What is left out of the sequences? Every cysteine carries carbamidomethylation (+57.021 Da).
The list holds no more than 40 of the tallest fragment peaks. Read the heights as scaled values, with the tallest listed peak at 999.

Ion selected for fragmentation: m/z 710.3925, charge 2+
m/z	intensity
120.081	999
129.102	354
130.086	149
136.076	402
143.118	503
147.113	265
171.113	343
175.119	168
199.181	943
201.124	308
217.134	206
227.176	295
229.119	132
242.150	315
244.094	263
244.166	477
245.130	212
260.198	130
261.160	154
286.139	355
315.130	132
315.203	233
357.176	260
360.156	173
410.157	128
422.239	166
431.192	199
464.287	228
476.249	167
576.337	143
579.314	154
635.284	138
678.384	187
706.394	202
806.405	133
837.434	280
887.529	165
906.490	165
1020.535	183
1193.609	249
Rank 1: LIDQIMFMLAPK (firm)
Mods: none
Chemical formula: C66H110N14O16S2
Calculated monoisotopic mass: 1418.7666 Da
Mass error: +2.7 ppm
Explained intensity: 45%
Cleavages seen: 6 of 11
Source protein: Riboflavin biosynthesis protein RibD (ribD, A0A857DJ25)
Residues: 317-328
Taxon: Dehalobacter restrictus
Neutral mass: 1418.770 Da
Residues the ladder does not order: D3-I5, F7-L9
Labelled peaks: immonium F = 120.081 | y1-H2O = 129.102 | y1-NH3 = 130.086 | y1 = 147.113 | a2 = 199.181 | b2 = 227.176 | y2 = 244.166 | y3 = 315.203 | internal IDQ = 357.176 | internal MFM = 410.157 | y6 = 706.394 | y7 = 837.434 | y10 = 1193.609
Likely interfering peptide: GIDINDIVDGFIK, 2+, precursor 709.88. Ions: b2 = 171.113 | y2 = 260.198 | b3 = 286.139 | y4 = 464.287 | y5 = 579.314 | y6 = 678.384 | y8 = 906.490 | y9 = 1020.535

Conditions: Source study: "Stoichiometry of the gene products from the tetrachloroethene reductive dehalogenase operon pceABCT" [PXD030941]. Species: Dehalobacter restrictus. The digesting enzyme was trypsin. The instrument in this experiment was Orbitrap Exploris 480; ions were fragmented by HCD.